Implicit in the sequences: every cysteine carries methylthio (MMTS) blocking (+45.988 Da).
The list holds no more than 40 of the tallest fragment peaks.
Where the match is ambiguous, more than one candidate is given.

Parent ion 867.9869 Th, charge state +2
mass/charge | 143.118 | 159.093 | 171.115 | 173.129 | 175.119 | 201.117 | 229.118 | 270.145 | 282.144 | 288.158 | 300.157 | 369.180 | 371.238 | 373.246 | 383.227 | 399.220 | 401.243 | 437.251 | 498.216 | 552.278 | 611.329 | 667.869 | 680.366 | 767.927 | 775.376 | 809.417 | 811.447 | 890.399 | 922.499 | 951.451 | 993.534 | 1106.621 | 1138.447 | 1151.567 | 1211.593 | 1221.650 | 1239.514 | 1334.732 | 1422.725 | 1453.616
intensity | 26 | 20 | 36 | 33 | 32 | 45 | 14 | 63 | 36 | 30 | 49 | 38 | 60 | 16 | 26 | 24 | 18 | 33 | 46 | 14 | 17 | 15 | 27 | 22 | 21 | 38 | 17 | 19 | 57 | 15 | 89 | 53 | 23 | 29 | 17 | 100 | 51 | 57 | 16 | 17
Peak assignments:
y10	1221.650
y8	993.534
b3-18	270.145
y11	1334.732
y7	922.499
y9	1106.621
internal DLA	300.157
y6	809.417
a2	173.129
y3	437.251
y1	175.119
b3	288.158
y5	680.366
b4-18	383.227
y13^2+	767.927
b4	401.243
y10^2+	611.329
y14^2+	811.447
a4	373.246
y11^2+	667.869
internal LD	229.118
y4	552.278
Assignment: LSSLLDLALEKDYVR, 0.99
Modified residues: none | Precursor mass error: +1.7 ppm | Bonds covered: 13 of 14 | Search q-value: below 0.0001 | Observed mass: 1733.959 Da | Order not fixed by the main ion series: Y13-V14
Looks chimeric with: AVLDVTCVDSMADPVR, 2+, precursor 868.90. Ions: b2 171.115, y3 371.238, y7 775.376, y8 890.399, y11 1239.514, y13 1453.616

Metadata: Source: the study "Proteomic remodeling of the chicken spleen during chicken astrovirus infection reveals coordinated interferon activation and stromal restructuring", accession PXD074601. In terms of species, the sample is from Gallus gallus. The sample: strain: specific-pathogen-free White Leghorn; material: spleen; time: 4 days post-infection. Protease used: trypsin. Spectrometer: Q Exactive.